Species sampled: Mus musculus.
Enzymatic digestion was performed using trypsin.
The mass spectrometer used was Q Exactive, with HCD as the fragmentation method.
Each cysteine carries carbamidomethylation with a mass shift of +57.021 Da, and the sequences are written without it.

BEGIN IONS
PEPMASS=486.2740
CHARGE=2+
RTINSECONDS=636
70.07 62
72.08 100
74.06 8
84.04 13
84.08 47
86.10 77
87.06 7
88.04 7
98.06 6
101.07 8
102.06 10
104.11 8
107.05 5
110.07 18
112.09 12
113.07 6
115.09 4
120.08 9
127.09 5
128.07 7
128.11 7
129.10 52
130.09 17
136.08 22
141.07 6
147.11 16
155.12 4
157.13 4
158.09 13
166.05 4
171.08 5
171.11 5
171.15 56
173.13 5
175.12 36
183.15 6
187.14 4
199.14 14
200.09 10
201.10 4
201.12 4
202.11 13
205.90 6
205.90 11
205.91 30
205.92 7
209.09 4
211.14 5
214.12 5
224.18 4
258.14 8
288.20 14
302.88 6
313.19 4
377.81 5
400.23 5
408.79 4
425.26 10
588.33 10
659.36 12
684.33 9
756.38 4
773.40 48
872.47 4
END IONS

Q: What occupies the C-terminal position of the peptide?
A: Residue: arginine (R).

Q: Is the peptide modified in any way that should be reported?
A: No modifications to list.

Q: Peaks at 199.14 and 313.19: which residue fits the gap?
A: A difference of 114.05 is observed; it matches asparagine (N), residue mass 114.04.

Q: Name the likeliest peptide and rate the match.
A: VVNAYHLR
P(correct): 0.99

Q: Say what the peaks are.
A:
ion	m/z
y1 +R	175.12
y2 +L	288.20
y3 +H	425.26
y4 +Y	588.33
y5 +A	659.36
y6 +N	773.40
y7 +V	872.47
b2 +VV	199.14
b3 +N	313.19
y1-NH3	158.09
y6-NH3	756.38
a2	171.15
internal-VN	214.12
imm V	72.08
imm L/I	86.10
imm N	87.06
imm H	110.07
imm R-NH3	112.09
imm Y	136.08

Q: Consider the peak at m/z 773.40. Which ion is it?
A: The peak at m/z 773.40 comes from y6, that is, the last 6 residues (NAYHLR), charge 1+.